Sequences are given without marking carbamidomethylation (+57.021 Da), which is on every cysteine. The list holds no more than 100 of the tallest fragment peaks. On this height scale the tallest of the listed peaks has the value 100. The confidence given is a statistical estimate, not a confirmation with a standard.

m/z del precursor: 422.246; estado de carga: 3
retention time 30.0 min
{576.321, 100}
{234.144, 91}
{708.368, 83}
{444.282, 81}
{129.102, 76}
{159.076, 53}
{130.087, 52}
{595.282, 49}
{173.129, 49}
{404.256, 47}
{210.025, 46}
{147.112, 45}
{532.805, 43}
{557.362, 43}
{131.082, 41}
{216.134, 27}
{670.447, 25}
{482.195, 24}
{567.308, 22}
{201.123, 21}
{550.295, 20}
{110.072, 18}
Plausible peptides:
* ISAADHLLPLSK (prob. 99%)
Modified residues: none | Calculated mass: 1263.7187 Da | Matched intensity: 89% | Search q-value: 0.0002 | Source protein: Internalin, putative (BN1205_041350, B9QR23) | Location: 294-305 | Species: Toxoplasma gondii | Neutral mass: 1263.716 Da
Fragment matches: 110.072 is imm(H); 129.102 is y1-18; 130.087 is y1-17; 131.082 is int SA-28; 147.112 is y1; 159.076 is int SA; 173.129 is a2; 201.123 is b2; 216.134 is y2-18; 234.144 is y2; 404.256 is y7(2+); 444.282 is y4; 532.805 is y10(2+); 557.362 is y5; 576.321 is y11(2+); 595.282 is b6; 670.447 is y6; 708.368 is b7

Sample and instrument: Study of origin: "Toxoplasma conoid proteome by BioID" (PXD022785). The sample material stems from Toxoplasma gondii RH. Recorded for this sample: strain: RH Δku80 TATi; material: tachyzoites; treatment: biotin; dose: 150 µM; time: 24 h; medium: ED1 medium in human foreskin fibroblasts; extract: streptavidin pulldown. Proteins were proteolysed with trypsin. Mass spectrometer used: Q Exactive.